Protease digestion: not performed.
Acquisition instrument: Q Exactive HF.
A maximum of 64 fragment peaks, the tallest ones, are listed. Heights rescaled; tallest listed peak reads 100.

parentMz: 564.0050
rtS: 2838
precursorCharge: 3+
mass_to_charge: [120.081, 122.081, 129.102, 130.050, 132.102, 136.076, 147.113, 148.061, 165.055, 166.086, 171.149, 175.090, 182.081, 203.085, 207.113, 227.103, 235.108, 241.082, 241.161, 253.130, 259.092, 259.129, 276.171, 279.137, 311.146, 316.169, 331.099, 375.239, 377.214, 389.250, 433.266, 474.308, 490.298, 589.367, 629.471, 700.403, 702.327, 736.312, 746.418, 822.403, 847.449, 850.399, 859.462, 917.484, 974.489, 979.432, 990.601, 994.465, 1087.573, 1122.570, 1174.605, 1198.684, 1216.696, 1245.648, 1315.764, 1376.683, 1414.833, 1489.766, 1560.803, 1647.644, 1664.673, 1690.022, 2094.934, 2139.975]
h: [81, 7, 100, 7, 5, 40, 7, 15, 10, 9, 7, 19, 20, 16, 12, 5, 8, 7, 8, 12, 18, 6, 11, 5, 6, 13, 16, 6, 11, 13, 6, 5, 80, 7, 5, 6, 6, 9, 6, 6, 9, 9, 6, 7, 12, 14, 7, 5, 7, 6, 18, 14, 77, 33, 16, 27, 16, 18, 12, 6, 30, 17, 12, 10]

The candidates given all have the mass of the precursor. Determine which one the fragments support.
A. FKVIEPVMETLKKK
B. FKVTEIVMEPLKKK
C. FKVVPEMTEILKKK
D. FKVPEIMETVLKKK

FKVVPEMTEILKKK, choice C. Matching b and y ions: 6 for A, 6 for B, 10 for C and 7 for D.

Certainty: almost certain
Annotated peaks: 120.081: F immonium, 129.102: y1-H2O, 147.113: y1, 276.171: b2, 375.239: b3, 474.308: b4, 629.471: y5, 700.403: b6, 990.601: y8, 1198.684: y10-H2O, 1216.696: y10, 1315.764: y11, 1414.833: y12
Probably mixed in: MALMASLDAEKAQGQK, 3+, precursor 564.62. Ions: 203.085: b2, 316.169: b3, 859.462: y8, 974.489: y9, 1087.573: y10, 1174.605: y11, 1245.648: y12, 1376.683: y13, 1489.766: y14, 1560.803: y15